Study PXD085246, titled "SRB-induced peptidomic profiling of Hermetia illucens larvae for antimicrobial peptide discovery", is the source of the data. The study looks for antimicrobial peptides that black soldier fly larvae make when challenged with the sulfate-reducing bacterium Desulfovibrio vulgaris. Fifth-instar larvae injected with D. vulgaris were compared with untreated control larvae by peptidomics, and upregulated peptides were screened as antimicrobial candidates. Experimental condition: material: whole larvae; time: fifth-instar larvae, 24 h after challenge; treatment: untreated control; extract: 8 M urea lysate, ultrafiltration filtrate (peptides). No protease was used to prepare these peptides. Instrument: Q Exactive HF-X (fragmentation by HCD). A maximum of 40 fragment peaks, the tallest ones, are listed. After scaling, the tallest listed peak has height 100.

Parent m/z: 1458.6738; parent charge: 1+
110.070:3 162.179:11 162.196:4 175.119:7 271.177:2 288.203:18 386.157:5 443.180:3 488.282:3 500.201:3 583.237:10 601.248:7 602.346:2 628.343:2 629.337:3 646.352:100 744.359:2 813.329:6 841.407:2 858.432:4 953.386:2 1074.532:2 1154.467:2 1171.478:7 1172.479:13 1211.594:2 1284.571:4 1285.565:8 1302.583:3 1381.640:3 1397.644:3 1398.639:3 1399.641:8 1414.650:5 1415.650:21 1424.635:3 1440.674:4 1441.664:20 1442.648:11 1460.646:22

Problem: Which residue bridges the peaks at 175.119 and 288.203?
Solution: gap=113.084; residue=leucine or isoleucine (L/I); residue mass=113.084

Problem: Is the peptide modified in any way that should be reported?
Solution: Yes. To report: cyclisation to pyroglutamate on the N-terminus.

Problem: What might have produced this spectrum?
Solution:
1. [-17.0265]-QHHGGTPDGTAEIR (prob. 0.99)

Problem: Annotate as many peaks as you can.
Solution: 175.119 -> y1; 288.203 -> y2; 488.282 -> y4; 646.352 -> y6; 858.432 -> y8; 386.157 -> b3; 443.180 -> b4; 500.201 -> b5; 601.248 -> b6; 813.329 -> b8; 1171.478 -> b12; 1284.571 -> b13; 744.359 -> y7-17; 841.407 -> y8-17; 953.386 -> b10-18; 1440.674 -> precursor-18; 110.070 -> imm. H

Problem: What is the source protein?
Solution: Pupal cuticle protein Edg-78E (HERILL_LOCUS13155, A0A7R8V147), residues 17 to 30.

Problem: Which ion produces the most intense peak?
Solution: The peak at m/z 646.352 belongs to y6, i.e. the last 6 residues (GTAEIR), charge 1+.

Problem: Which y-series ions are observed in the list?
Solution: y1, y2, y4, y6 and y8.